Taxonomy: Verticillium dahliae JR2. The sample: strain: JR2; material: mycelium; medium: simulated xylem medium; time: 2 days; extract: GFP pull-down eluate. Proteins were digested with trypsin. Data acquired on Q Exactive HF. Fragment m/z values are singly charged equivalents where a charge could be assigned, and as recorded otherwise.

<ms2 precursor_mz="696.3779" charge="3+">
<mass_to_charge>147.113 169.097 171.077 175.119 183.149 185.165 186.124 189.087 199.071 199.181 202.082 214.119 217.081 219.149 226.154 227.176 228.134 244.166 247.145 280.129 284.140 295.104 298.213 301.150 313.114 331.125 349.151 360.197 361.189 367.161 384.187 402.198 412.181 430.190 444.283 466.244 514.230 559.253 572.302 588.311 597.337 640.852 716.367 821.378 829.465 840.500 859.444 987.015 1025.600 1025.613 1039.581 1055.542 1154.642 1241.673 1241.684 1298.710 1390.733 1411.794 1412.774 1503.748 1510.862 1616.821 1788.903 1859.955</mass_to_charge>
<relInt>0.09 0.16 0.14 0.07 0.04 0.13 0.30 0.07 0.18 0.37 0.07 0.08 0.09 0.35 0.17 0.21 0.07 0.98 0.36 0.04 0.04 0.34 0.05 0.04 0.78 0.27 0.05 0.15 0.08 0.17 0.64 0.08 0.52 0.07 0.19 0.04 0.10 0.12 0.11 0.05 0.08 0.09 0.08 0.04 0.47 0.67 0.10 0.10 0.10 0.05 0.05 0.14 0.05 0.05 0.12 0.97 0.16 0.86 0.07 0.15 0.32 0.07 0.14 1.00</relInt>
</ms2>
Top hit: ESNVFVIGSEK(+57.02)PWISLPK
Reliability: 85%
Formula: C97H151N23O28
Theoretical neutral mass: 2086.1099 Da
Matched intensity: 63%
Cleavages seen: 13 of 17
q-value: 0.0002
Assignments:
147.113	y1
186.124	int NV-CO
189.087	a2
199.071	b2-H2O
202.082	int SN
214.119	int NV
217.081	b2
219.149	int VF-CO
226.154	y2-H2O
244.166	y2
247.145	int VF
284.140	int PW
301.150	int SNV
313.114	b3-H2O
331.125	b3
361.189	int NVF
402.198	a4
412.181	b4-H2O
430.190	b4
444.283	y4
559.253	b5-H2O
597.337	int PWISL
640.852	y11-H2O++
829.465	y14++
840.500	y7
1025.613	y8
1154.642	y9
1241.684	y10
1298.710	y11
1411.794	y12
1510.862	y13